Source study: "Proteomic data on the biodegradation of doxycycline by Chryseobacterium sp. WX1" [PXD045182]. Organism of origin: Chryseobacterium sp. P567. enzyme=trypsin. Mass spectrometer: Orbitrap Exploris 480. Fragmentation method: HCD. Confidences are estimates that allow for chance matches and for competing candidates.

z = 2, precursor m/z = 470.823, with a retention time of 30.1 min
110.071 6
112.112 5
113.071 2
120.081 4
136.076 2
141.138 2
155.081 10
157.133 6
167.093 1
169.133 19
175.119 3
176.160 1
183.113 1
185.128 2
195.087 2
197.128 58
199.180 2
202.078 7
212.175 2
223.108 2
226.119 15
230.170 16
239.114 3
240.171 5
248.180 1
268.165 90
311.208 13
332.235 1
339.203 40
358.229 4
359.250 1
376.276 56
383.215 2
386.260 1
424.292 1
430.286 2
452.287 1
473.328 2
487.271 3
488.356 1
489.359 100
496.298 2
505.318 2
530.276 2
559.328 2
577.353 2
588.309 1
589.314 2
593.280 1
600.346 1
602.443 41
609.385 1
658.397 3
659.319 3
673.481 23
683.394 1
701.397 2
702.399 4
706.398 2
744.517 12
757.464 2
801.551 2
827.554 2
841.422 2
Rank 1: VPAALLK(tmt)
Confidence in the match: 0.65
Runners-up: VAPALLK(tmt) (confidence 0.10)
The order of two neighbouring residues is in doubt.
Peak assignments for the first candidate:
157.13: int(AL-CO)
169.13: a_2
185.13: int(AL)
197.13: b_2
230.17: whole tag
240.17: a_3
268.17: b_3
311.21: a_4
339.20: b_4
359.25: y_1-NH3
376.28: y_1
424.29: a_5
452.29: b_5
489.36: y_2
602.44: y_3
673.48: y_4
744.52: y_5